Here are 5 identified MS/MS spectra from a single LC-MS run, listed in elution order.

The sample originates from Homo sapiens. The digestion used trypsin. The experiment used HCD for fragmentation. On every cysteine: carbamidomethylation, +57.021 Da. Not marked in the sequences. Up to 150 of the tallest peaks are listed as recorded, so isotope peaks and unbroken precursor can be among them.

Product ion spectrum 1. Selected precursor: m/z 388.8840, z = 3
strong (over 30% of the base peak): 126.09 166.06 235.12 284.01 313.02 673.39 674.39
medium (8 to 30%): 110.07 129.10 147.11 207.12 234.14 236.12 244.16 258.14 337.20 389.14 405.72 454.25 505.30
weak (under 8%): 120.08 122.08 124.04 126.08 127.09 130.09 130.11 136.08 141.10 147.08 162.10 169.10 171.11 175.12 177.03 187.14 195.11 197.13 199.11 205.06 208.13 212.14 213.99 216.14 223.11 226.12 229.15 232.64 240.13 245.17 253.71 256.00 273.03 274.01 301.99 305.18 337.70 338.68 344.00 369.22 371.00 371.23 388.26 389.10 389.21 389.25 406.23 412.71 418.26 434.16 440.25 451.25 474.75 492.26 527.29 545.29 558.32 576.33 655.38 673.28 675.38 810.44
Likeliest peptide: (ac)-SKPHPASLASK (confidence 0.98)
Modifications: acetylation on the N-terminus; Molecular formula: C51H85N15O16
Matched peaks: imm. H 110.07, y1-H2O 129.10, y1-NH3 130.09, y1-H2O 13C 130.11, y1 147.11, b3-H2O++ 169.10, y2-H2O 216.14, y2 234.14, b2-H2O 240.13, b2 258.14, y3 305.18, y7++ 337.20, y7++ 13C 337.70, y8++ 405.72, y8++ 13C 406.23, y4 418.26, int. PASLA 440.25, y9++ 454.25, b4 492.26, y5 505.30, y6-H2O 558.32, y6 576.33, y7-H2O 655.38, y7 673.39, y7 13C 674.39, y8 810.44

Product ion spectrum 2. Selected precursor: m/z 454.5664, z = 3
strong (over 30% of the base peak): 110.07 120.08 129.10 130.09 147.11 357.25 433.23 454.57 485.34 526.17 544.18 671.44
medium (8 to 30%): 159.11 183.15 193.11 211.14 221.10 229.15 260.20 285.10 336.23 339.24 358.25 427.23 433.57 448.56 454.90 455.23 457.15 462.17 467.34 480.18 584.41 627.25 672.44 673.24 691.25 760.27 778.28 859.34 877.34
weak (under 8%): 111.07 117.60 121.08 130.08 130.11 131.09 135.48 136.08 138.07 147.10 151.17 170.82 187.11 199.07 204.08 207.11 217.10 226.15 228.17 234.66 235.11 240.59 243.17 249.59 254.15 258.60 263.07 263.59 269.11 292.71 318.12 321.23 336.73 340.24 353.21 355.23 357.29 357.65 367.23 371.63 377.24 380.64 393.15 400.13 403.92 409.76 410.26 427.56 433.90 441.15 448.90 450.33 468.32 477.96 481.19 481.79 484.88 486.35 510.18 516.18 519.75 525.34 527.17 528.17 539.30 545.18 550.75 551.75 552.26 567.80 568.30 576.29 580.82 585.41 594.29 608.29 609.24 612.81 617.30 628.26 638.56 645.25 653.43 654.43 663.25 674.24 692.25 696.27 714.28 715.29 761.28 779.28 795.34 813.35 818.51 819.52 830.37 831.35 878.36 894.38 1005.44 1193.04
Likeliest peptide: HM(ox)DGSFSVKPLK (confidence 0.99)
Modifications: oxidation on M2; Molecular formula: C60H96N16O18S
Matched peaks: imm. H 110.07, imm. H 13C 111.07, imm. F 120.08, imm. F 13C 121.08, y1-H2O 129.10, y1-NH3 130.09, y1-H2O 13C 130.11, y1-NH3 13C 131.09, y1 147.11, int. SV-CO 159.11, int. PL-CO 183.15, int. SV 187.11, int. SF-CO 207.11, int. PL 211.14, int. SF-H2O 217.10, b2-CH4SO 221.10, int. KP 226.15, int. VK 228.17, y4-NH3++ 234.66, int. SF 235.11, y4++ 243.17, y2 260.20, int. M(ox)D 263.07, b5-H2O++ 263.59, b2 285.10, y5++ 292.71, y6++ 336.23, y6++ 13C 336.73, y3-H2O 339.24, y3-H2O 13C 340.24, y3 357.25, y3 13C 358.25, b7-H2O++ 380.64, b4-CH4SO 393.15, b3 400.13, y7++ 409.76, y7++ 13C 410.26, prec-CH4SO+++ 433.23, prec-CH4SO+++ 13C 433.57, prec-CH4SO+++ 13C2 433.90, prec-H2O+++ 448.56, prec-H2O+++ 13C 448.90, prec+++ 454.57, prec+++ 13C 454.90, prec+++ 13C2 455.23, b4 457.15, y4-H2O 467.34, y4-NH3 468.32, b5-CH4SO 480.18, b5-CH4SO 13C 481.19, y9++ 481.79, y4 485.34, y4 13C 486.35, a5 516.18, b5-H2O 526.17, b5-H2O 13C 527.17, y10++ 539.30, b5 544.18, b5 13C 545.18, b10++ 551.75, b10++ 13C 552.26, y11-CH4SO++ 580.82, y5 584.41, y5 13C 585.41, b11++ 608.29, y11++ 612.81, b6-CH4SO 627.25, b6-CH4SO 13C 628.26, y6-H2O 653.43, a6 663.25, y6 671.44, y6 13C 672.44, b6-H2O 673.24, b6-H2O 13C 674.24, b6 691.25, b6 13C 692.25, b7-CH4SO 714.28, b7-CH4SO 13C 715.29, b7-H2O 760.27, b7-H2O 13C 761.28, b7 778.28, b7 13C 779.28, b8-CH4SO 813.35, y7 818.51, y7 13C 819.52, b8-H2O 859.34, b9 1005.44

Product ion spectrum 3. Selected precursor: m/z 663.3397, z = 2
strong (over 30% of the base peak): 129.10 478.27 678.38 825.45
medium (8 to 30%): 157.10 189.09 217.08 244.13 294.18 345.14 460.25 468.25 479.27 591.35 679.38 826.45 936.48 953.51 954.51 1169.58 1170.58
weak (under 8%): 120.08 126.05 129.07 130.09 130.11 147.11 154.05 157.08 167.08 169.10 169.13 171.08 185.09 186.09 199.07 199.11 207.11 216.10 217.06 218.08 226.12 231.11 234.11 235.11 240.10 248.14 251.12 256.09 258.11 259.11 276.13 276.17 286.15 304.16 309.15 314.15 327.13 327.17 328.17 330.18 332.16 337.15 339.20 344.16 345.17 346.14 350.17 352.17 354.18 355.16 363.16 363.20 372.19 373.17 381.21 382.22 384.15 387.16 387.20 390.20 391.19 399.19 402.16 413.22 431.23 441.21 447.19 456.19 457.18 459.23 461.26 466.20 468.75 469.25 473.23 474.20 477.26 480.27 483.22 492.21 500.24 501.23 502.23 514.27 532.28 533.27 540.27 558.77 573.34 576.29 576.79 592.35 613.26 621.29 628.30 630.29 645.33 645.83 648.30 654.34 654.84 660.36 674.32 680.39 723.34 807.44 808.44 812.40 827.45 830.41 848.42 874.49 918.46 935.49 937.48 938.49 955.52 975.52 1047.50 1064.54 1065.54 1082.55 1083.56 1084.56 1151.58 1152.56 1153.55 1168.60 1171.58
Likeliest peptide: GVSQ(deam)QFSLPSFK (confidence 0.99)
Modifications: deamidation on Q4; Molecular formula: C61H92N14O19
Matched peaks: imm. F 120.08, a2 129.10, y1-NH3 130.09, a2 13C 130.11, y1 147.11, b2 157.10, int. PS-H2O 167.08, int. PS 185.09, int. SQ(deam)-CO 189.09, int. SQ(deam)-H2O 199.07, int. FS-CO 207.11, int. SQ(deam) 217.08, int. SQ(deam) 13C 218.08, b3-H2O 226.12, int. FS 235.11, b3 244.13, int. QF-CO 248.14, int. Q(deam)Q 258.11, int. QF 276.13, y2-H2O 276.17, y2 294.18, int. PSF-H2O 314.15, int. SQ(deam)Q-H2O 327.13, int. PSF 332.16, int. SQ(deam)Q 345.14, a4 345.17, int. SQ(deam)Q 13C 346.14, b4-H2O 355.16, int. QFS 363.16, y3-H2O 363.20, b4 373.17, y3 381.21, y3 13C 382.22, y4-H2O 460.25, y4-H2O 13C 461.26, y8-H2O++ 468.25, y8-H2O++ 13C 468.75, a5 473.23, y8++ 477.26, y4 478.27, y4 13C 479.27, y4 13C2 480.27, b5-H2O 483.22, int. SQ(deam)QF 492.21, b5 501.23, b5 13C 502.23, y9-NH3++ 533.27, y10-H2O++ 576.29, y10-H2O++ 13C 576.79, y5 591.35, y5 13C 592.35, b6-H2O 630.29, b6 648.30, prec-H2O++ 654.34, prec-H2O++ 13C 654.84, y6-H2O 660.36, y6 678.38, y6 13C 679.38, y6 13C2 680.39, y7-H2O 807.44, y7-H2O 13C 808.44, y7 825.45, y7 13C 826.45, y7 13C2 827.45, b8-H2O 830.41, b8 848.42, y8-H2O 935.49, y8-NH3 936.48, y8-NH3 13C 937.48, y8-NH3 13C2 938.49, y8 953.51, y8 13C 954.51, y8 13C2 955.52, y9-H2O 1064.54, y9-H2O 13C 1065.54, y9 1082.55, y9 13C 1083.56, y9 13C2 1084.56, y10-H2O 1151.58, y10-NH3 1152.56, y10 1169.58, y10 13C 1170.58

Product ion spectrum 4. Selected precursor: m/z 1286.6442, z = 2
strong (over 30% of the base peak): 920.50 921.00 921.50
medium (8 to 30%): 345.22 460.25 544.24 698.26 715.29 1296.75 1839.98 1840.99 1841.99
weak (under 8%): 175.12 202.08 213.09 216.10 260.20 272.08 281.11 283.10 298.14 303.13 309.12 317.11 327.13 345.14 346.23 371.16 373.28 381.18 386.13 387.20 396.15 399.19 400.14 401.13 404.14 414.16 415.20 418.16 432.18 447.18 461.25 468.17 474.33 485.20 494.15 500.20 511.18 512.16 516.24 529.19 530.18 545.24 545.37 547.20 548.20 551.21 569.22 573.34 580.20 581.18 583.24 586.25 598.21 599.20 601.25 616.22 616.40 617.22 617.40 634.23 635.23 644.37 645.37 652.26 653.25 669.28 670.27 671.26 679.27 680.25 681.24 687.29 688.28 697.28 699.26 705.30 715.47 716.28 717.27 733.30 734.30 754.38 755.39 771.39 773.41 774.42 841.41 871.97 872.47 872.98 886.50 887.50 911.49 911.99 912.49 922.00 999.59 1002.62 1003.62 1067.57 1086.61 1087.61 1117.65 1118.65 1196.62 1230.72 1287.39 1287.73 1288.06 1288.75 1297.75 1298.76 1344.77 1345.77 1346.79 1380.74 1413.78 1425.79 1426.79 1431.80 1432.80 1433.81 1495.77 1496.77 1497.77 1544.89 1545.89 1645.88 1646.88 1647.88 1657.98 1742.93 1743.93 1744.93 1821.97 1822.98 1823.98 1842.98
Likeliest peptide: ETNSDSVPPGYEPISLLEALN(deam)GLR (confidence 0.99)
Modifications: deamidation on N21; Molecular formula: C112H178N28O41
Matched peaks: y1 175.12, int. NS 202.08, b2-H2O 213.09, int. TN 216.10, int. TNS 303.13, int. NSD 317.11, b3-H2O 327.13, b3 345.14, y3 345.22, y3 13C 346.23, int. DSVP 399.19, int. NSDS 404.14, b4-H2O 414.16, int. PPGY 415.20, int. TNSD 418.16, b4 432.18, int. PGYE 447.18, y4 460.25, y4 13C 461.25, b5-H2O 529.19, b5-NH3 530.18, int. PPGYE 544.24, int. PPGYE 13C 545.24, b5 547.20, b5 13C 548.20, y5 573.34, b6-H2O 616.22, b6 634.23, b6 13C 635.23, y6 644.37, y6 13C 645.37, a7 705.30, b7-H2O 715.29, b7-NH3 716.28, b7 733.30, b7 13C 734.30, y7 773.41, y7 13C 774.42, y16++ 871.97, y16++ 13C 872.47, y16++ 13C2 872.98, y8 886.50, y8 13C 887.50, y17-H2O++ 911.49, y17-H2O++ 13C 911.99, y17-H2O++ 13C2 912.49, y17++ 920.50, y17++ 13C 921.00, y17++ 13C2 921.50, y17++ 13C3 922.00, y9 999.59, y10 1086.61, y10 13C 1087.61, y12 1296.75, y12 13C 1297.75, y12 13C2 1298.76, y13 1425.79, y13 13C 1426.79, y15 1645.88, y15 13C 1646.88, y15 13C2 1647.88, y16 1742.93, y16 13C 1743.93, y16 13C2 1744.93, y17-H2O 1821.97, y17-H2O 13C 1822.98, y17-H2O 13C2 1823.98, y17 1839.98, y17 13C 1840.99, y17 13C2 1841.99, y17 13C3 1842.98

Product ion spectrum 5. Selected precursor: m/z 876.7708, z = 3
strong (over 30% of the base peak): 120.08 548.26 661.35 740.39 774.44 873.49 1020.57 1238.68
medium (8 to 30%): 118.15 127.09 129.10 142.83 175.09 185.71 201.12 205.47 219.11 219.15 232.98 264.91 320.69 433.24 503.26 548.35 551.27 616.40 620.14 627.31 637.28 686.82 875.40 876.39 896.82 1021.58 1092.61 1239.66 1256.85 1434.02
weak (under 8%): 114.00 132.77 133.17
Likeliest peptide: GGIEQTICM(ox)LDGVFAFVLLDTANK (confidence 0.90)
Modifications: oxidation on M9; Molecular formula: C116H186N28O37S2
Matched peaks: imm. F 120.08, y1-H2O 129.10, int. FA 219.11, y4 433.24, y5 548.26, y6 661.35, y7 774.44, y8 873.49, y9 1020.57, y9 13C 1021.58, y11 1238.68